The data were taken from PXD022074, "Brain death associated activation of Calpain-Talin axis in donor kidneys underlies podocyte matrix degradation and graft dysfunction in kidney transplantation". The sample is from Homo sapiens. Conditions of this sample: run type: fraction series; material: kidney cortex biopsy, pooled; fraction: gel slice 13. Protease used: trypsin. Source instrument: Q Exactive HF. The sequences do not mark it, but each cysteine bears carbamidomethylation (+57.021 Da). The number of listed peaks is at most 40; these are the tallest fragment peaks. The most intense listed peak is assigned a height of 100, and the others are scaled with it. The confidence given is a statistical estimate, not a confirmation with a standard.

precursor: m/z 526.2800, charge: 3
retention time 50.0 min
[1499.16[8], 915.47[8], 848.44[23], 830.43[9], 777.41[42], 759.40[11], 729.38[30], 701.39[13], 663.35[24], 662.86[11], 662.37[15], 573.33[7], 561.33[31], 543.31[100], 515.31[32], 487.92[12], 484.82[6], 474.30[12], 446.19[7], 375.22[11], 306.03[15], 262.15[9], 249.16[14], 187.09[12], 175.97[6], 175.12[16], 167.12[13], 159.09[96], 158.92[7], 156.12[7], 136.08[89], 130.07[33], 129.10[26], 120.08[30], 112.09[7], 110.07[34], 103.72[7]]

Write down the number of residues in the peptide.
A total of 14 residues.

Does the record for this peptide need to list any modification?
Nope.

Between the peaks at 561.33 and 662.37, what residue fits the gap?
With a residue mass of 101.05, threonine (T) matches the gap of 101.04.

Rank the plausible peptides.
RAFPAWADTSVLSR
Match probability: 99%

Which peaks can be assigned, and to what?
543.31: b(5)+
159.09: immonium W
777.41: y(7)+
515.31: a(5)+
561.33: y(5)+
120.08: immonium F
729.38: b(6)+
848.44: y(8)+
175.12: y(1)+
662.37: y(6)+
701.39: a(6)+
474.30: y(4)+
375.22: b(3)+
759.40: y(7)-H2O+
830.43: y(8)-H2O+
262.15: y(2)+
112.09: immonium R-NH3

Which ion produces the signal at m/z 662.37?
The m/z 662.37 peak is y(6)+, meaning the last 6 residues (TSVLSR), charge 1+.